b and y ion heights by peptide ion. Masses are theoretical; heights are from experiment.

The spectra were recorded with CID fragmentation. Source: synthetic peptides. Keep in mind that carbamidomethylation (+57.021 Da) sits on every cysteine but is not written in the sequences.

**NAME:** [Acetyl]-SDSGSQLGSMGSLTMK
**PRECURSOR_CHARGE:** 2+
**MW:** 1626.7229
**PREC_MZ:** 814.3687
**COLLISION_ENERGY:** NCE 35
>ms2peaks
278.153: 90 = y2
332.109: 50 = b3
379.201: 280 = y3
389.130: 90 = b4
427.709: 70 = y8 2+
456.220: 40 = y9 2+
476.162: 100 = b5
492.285: 140 = y4
512.762: 50 = y10 2+
576.791: 80 = y11 2+
579.317: 260 = y5
604.221: 180 = b6
636.339: 590 = y6
648.818: 1000 = y13 2+
692.334: 230 = y14 2+
717.305: 780 = b7
749.847: 950 = y15 2+
767.379: 360 = y7
774.326: 480 = b8
854.411: 250 = y8
861.358: 180 = b9
911.432: 820 = y9
992.399: 290 = b10
1024.517: 370 = y10
1049.420: 160 = b11
1136.452: 180 = b12
1152.575: 90 = y11
1239.607: 80 = y12
1249.536: 180 = b13
1296.629: 110 = y13
1350.584: 140 = b14
1383.661: 30 = y14
1481.625: 210 = b15
1498.688: 60 = y15
$$$$

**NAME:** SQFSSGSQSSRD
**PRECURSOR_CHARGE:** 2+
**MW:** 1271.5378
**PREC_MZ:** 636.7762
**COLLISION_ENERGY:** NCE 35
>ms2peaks
216.098: 370 = b2
290.146: 80 = y2
363.166: 270 = b3
377.178: 200 = y3
450.198: 100 = b4
455.697: 20 = y9 2+
464.210: 480 = y4
529.231: 220 = y10 2+
537.230: 70 = b5
570.257: 930 = b11 2+
592.269: 350 = y5
593.260: 250 = y11 2+
594.252: 140 = b6
679.301: 110 = y6
681.284: 20 = b7
736.322: 440 = y7
809.342: 150 = b8
823.354: 550 = y8
896.374: 80 = b9
910.386: 690 = y9
983.406: 40 = b10
1057.454: 1000 = y10
$$$$

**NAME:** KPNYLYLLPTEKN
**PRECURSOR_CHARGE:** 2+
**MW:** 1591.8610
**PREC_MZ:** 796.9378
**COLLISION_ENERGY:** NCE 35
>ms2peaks
226.155: 20 = b2
261.156: 30 = y2
390.198: 20 = y3
491.246: 20 = y4
503.261: 30 = b4
588.299: 580 = y5
616.345: 100 = b5
627.342: 10 = y10 2+
666.864: 30 = b11 2+
684.364: 40 = y11 2+
701.383: 180 = y6
730.911: 170 = b12 2+
732.890: 80 = y12 2+
779.409: 380 = b6
814.467: 50 = y7
892.493: 250 = b7
977.530: 120 = y8
1005.577: 1000 = b8
1090.614: 60 = y9
1102.630: 20 = b9
1203.677: 80 = b10
1253.678: 60 = y10
1332.720: 230 = b11
1367.721: 60 = y11
1464.773: 40 = y12
$$$$